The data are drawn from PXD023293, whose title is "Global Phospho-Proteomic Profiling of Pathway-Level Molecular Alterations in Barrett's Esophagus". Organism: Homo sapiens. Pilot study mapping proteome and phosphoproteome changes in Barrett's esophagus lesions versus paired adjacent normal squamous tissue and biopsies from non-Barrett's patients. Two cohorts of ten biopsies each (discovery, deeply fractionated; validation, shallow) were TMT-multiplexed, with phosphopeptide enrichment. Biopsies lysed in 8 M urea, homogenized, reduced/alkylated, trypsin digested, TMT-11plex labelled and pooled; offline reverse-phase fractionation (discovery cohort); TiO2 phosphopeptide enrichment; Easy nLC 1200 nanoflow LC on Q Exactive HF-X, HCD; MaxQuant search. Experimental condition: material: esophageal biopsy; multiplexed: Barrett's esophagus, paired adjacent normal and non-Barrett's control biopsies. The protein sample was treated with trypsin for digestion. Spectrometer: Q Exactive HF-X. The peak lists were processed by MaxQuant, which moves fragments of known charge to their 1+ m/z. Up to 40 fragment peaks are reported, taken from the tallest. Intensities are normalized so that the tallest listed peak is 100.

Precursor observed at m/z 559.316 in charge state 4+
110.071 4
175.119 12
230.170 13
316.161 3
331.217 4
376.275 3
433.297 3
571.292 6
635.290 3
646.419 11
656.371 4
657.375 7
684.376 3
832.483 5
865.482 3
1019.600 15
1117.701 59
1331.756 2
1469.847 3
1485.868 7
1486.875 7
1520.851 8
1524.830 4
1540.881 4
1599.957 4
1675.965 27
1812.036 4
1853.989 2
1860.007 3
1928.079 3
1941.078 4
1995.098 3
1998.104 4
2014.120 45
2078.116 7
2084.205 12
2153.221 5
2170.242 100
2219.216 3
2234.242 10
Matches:
#1 [TMT6plex]-EM[Oxidation]ELPAK[TMT6plex]EADK[TMT6plex]NR - 90%
Molecular formula: C87[13C]12H167N22[15N]3O30S
Monoisotopic mass: 2233.2345 Da
Bond coverage: 5 of 12
Observed mass: 2233.235 Da
What each peak is: 230.170 -> tag ion, 175.119 -> y_1, 646.419 -> y_3, 2234.242 -> prec, 1486.875 -> y_9, 571.292 -> b_3-CH4SO, 832.483 -> y_5, 1599.957 -> y_10, 1524.830 -> b_10-CH4SO, 1812.036 -> y_12-CH4SO, 331.217 -> a_1, 1469.847 -> y_9-NH3, 1928.079 -> b_11-H2O, 635.290 -> b_3, 684.376 -> b_4-CH4SO